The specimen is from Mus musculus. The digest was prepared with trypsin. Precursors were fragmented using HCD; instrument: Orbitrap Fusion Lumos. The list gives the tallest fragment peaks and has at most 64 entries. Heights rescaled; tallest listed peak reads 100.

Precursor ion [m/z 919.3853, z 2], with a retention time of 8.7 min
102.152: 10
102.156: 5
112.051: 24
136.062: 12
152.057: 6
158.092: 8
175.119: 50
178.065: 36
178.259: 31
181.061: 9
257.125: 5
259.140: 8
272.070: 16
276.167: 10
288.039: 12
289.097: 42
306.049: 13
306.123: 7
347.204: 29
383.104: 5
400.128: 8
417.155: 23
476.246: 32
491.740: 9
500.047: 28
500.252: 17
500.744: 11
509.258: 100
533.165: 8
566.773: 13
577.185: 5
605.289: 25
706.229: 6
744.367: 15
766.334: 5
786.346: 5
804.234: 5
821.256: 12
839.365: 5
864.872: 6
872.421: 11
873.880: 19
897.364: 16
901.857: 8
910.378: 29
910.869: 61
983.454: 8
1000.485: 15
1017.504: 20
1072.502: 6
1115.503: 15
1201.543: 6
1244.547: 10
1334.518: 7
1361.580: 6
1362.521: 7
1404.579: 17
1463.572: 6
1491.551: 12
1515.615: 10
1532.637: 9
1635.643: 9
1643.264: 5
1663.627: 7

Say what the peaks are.
509.258 is y8^2+; 910.869 is p-17^2+; 175.119 is y1; 289.097 is b2; 476.246 is y4; 347.204 is y3; 910.378 is p-18^2+; 605.289 is y5; 417.155 is b3; 1017.504 is y8; 500.252 is y8-18^2+; 1404.579 is y11-17; 272.070 is b2-17; 1115.503 is y9-17; 1000.485 is y8-17; 744.367 is y6-17; 566.773 is y9^2+; 1491.551 is b11; 821.256 is b6; 500.744 is y8-17^2+; 872.421 is y7-17; 276.167 is y2; 1244.547 is y10-17; 1532.637 is y12-17; 400.128 is b3-17; 259.140 is y2-17; 533.165 is int(QC[Carbamidomethyl]ED); 158.092 is y1-17; 1362.521 is b10; 1334.518 is a10; 1463.572 is a11; 706.229 is b5; 804.234 is b6-17; 766.334 is y12-18^2+; 577.185 is b4; 257.125 is int(QQ); 839.365 is y13^2+

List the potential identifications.
C[Carbamidomethyl]QQC[Carbamidomethyl]EDQQREEATR
P(correct): 99%